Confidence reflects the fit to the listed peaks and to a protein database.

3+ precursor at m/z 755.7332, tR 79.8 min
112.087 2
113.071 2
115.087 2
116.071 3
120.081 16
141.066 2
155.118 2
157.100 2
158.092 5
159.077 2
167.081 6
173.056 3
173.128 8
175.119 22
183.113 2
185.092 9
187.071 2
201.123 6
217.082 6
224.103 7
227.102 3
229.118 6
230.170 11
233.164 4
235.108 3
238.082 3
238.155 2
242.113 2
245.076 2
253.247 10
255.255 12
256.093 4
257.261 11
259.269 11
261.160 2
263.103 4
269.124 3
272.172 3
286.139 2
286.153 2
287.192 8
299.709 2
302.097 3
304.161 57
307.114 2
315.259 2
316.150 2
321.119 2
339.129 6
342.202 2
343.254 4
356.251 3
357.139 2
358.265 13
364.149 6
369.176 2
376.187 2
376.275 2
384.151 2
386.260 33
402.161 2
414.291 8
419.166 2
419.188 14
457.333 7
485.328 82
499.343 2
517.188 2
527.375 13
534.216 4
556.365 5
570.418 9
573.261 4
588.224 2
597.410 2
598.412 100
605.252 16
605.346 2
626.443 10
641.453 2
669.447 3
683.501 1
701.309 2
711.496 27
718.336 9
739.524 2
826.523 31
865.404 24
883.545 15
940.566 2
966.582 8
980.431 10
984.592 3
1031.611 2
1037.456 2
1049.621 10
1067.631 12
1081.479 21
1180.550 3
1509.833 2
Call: [TMT6plex]-GVVIIDGTTVTDFIADDER, 99%
Molecular formula: C96[13C]4H162N23[15N]O35
Calculated monoisotopic mass: 2264.1739 Da
Precursor error: +1.7 ppm
Backbone bonds with an ion: 18 of 18
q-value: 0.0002
Source protein: EF-hand domain-containing protein (KIW84_044709, A0A9D4XIE0)
Residues: 2-20
Species: Pisum sativum
Neutral mass: 2264.178 Da
Peak identities: 175.12 -> y1; 304.16 -> y2; 419.19 -> y3; 534.22 -> y4; 605.25 -> y5; 718.34 -> y6; 865.40 -> y7; 980.43 -> y8; 1081.48 -> y9; 1180.55 -> y10; 287.19 -> b1; 386.26 -> b2; 485.33 -> b3; 598.41 -> b4; 711.50 -> b5; 826.52 -> b6; 883.55 -> b7; 984.59 -> b8; 158.09 -> y1-17; 286.15 -> y2-18; 402.16 -> y3-17; 517.19 -> y4-17; 588.22 -> y5-17; 701.31 -> y6-17; 966.58 -> b8-18; 1067.63 -> b9-18; 358.27 -> a2; 457.33 -> a3; 570.42 -> a4; 683.50 -> a5; 141.07 -> internal-GT-18; 159.08 -> internal-GT; 173.06 -> internal-DG; 173.13 -> internal-TV-28; 183.11 -> internal-TV-18; 187.07 -> internal-AD; 201.12 -> internal-TV; 217.08 -> internal-TD; 229.12 -> internal-ID; 233.16 -> internal-FI-28; 235.11 -> internal-DF-28; 245.08 -> internal-DE; 261.16 -> internal-FI; 263.10 -> internal-DF; 286.14 -> internal-IDG; 302.10 -> internal-ADD; 316.15 -> internal-VTD; 342.20 -> internal-IID; 364.15 -> internal-TDF; 376.19 -> internal-DFI; 112.09 -> imm(R-17); 120.08 -> imm(F); 230.17 -> tag ion

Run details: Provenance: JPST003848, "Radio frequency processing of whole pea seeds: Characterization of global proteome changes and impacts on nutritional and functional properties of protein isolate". The material is from Lathyrus oleraceus subsp. oleraceus. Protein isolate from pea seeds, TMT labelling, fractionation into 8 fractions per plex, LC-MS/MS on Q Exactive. The sample: material: seed protein isolate. Peptides were generated by digestion with trypsin. Acquisition instrument: Q Exactive.